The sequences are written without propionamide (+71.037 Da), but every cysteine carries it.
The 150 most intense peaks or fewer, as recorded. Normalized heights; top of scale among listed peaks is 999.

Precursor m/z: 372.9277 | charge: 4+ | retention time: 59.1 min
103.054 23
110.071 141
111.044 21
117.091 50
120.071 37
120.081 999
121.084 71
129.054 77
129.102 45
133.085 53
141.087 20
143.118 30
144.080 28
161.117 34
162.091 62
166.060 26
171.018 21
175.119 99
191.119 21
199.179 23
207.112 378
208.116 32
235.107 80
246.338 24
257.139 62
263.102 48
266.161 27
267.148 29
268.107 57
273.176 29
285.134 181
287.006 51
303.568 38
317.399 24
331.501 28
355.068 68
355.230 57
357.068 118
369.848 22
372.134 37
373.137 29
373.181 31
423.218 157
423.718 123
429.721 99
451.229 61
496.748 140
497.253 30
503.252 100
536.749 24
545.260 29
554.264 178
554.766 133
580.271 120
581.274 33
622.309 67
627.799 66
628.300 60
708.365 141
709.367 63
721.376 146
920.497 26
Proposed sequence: SFFDFHKEFER, 0.99
PTMs: none; Formula: C71H93N17O19; Share of listed intensity explained: 68%; Observed mass: 1487.682 Da; Order taken from the database: S1-F2, F9-E10
Ion assignments:
120.08	imm F
207.11	a2
285.13	internal-FH
554.26	y8^2
423.22	y6^2
110.07	imm H
708.37	y5
496.75	y7^2
554.77	y8^2+i
423.72	y6^2+i
580.27	y4
175.12	y1
235.11	b2
121.08	imm F+i
627.80	y9^2
709.37	y5+i
257.14	internal-FH-28
451.23	y3
628.30	y9^2+i
263.10	internal-FD
581.27	y4+i
208.12	a2+i
497.25	y7^2+i
545.26	y8-18^2
331.50	y7^3
266.16	internal-HK
369.85	y8^3

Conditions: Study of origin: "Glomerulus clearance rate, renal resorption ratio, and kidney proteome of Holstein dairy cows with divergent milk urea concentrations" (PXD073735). organism=Bos taurus. The protease used was trypsin. The data come from Q Exactive HF.